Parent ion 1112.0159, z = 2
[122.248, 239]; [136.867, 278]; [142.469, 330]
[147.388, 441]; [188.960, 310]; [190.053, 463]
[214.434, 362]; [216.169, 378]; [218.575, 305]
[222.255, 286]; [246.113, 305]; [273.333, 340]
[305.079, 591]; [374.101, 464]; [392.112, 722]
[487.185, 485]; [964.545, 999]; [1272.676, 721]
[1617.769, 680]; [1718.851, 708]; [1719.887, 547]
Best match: [+42.0106]-M[+15.9949]DSITSEEGGEIENVDAIKK
Assignment confidence: 90%
Mods: acetylation on the N-terminus and oxidation on M1; Theoretical neutral mass: 2222.0260 Da; Precursor error: -3.9 ppm; Matched intensity: 42%; Source protein: Uncharacterized protein LOC113492901 isoform X1 (LOC113492901, A0A7E5VDS4)
Annotated peaks: 190.05: b1, 305.08: b2, 374.10: b3-H2O, 392.11: b3, 487.19: b4-H2O, 1272.68: y12, 1718.85: y16

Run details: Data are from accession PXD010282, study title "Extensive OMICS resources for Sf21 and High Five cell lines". The study covers Spodoptera frugiperda and Trichoplusia ni. The sample: strain: High Five; material: cells; extract: tryptic peptides, high pH reversed-phase prefractionated; method: MaxQuant Andromeda peak list, HCD FTMS. Protease for the digest: trypsin. Charge deconvolution was applied to those fragments whose charge was readable.